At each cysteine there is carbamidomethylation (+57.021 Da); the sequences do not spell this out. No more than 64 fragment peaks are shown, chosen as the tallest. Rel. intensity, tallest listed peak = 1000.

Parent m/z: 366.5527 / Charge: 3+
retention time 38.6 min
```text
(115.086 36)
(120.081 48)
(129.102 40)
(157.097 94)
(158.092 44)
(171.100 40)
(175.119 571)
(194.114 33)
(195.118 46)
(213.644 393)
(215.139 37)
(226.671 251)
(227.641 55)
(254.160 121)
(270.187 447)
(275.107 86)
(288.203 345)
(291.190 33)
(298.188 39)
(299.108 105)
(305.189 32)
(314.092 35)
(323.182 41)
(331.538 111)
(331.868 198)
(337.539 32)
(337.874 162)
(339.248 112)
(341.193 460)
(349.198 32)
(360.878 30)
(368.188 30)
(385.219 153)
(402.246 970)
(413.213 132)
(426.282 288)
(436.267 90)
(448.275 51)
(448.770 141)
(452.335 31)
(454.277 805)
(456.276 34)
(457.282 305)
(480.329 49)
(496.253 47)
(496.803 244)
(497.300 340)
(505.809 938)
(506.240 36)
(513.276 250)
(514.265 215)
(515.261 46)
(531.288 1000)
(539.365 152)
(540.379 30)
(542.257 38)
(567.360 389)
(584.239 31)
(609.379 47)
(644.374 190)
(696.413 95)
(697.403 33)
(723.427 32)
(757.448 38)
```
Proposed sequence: SPRLLENIR
Reliability: leaning, 70%
Lower-ranked matches: SPLRLENIR - doubtful, 5%; something unlisted - doubtful, 25%
The order of two neighbouring residues is in doubt.
Peak assignments (first sequence):
mz,ion
157.097,a2
158.092,y1-NH3
171.100,b3++
175.119,y1
227.641,b4++
254.160,internal PR
288.203,y2
305.189,y7+++
323.182,b3-H2O
337.539,y8+++
341.193,b3
360.878,precursor-NH3+++
385.219,y3-NH3
402.246,y3
426.282,a4
436.267,b4-H2O
448.275,y7-H2O++
448.770,y7-NH3++
454.277,b4
457.282,y7++
480.329,internal PRLL
496.803,y8-H2O++
497.300,y8-NH3++
505.809,y8++
513.276,y4-H2O
514.265,y4-NH3
531.288,y4
539.365,a5
567.360,b5
644.374,y5

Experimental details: The sample comes from Homo sapiens. Dissociation method: HCD.